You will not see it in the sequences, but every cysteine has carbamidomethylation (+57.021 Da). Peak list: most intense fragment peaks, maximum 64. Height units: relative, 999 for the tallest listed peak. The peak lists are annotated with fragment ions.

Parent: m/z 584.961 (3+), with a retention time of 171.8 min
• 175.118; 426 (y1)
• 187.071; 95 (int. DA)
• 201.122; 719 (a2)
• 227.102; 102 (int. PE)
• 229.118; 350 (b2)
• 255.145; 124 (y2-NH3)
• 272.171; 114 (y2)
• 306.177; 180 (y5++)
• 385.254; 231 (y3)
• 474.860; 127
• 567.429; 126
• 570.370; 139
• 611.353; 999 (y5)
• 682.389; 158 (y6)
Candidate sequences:
#1 DLDADELADLAPELPR [high, 90%]
Molecular formula: C75H121N19O29; Monoisotopic mass: 1751.8578 Da; Intensity explained: 90%; Bond coverage: 6 of 15; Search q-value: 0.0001; From protein: Magnesium transporter MgtE (mgtE, Q9I544); Protein's organism: Pseudomonas aeruginosa; Precursor neutral mass: 1751.861 Da

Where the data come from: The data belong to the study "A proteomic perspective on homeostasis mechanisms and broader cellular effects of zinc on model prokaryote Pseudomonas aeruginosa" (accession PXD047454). Source organism: Pseudomonas aeruginosa PAO1. Digestion of the proteins employed trypsin. Instrument | Q Exactive.